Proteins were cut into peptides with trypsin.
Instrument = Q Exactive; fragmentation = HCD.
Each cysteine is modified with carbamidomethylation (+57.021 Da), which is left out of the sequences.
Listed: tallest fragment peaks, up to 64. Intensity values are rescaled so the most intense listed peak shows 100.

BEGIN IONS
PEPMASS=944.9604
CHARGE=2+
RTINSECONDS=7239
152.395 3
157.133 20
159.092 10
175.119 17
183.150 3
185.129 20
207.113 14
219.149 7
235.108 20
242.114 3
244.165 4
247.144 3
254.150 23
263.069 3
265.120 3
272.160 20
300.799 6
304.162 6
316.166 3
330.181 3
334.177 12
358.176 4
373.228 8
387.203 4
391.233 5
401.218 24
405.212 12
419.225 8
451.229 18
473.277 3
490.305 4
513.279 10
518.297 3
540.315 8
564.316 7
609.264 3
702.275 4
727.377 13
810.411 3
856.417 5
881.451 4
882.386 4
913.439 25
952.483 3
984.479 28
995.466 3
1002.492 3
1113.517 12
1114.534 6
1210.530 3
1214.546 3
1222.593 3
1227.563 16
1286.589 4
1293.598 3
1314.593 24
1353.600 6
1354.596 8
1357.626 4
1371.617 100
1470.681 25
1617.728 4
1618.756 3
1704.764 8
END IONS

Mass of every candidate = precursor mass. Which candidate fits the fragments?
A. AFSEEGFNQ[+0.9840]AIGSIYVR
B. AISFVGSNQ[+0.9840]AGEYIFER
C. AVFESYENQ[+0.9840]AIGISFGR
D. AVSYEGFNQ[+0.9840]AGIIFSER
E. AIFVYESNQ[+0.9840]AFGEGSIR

B = AISFVGSNQ[+0.9840]AGEYIFER. Matched b and y ions stand at 1 for A, 17 for B, 1 for C, 2 for D and 4 for E.

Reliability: 95%
Ion assignments:
ion	m/z
a(2)	157.13
y(1)	175.12
b(2)	185.13
internal SF-CO	207.11
internal FV-CO	219.15
internal SF	235.11
a(3)	244.17
internal FV	247.14
b(3)-H2O	254.15
b(3)	272.16
y(2)	304.16
internal SFV-H2O	316.17
internal SFV	334.18
a(4)	391.23
b(4)-H2O	401.22
b(4)	419.23
y(3)	451.23
a(5)	490.31
b(5)	518.30
y(4)	564.32
y(5)	727.38
y(6)	856.42
y(7)	913.44
y(8)	984.48
y(9)	1113.52
y(10)-NH3	1210.53
y(10)	1227.56
y(11)	1314.59
y(12)-H2O	1353.60
y(12)-NH3	1354.60
y(12)	1371.62
y(13)	1470.68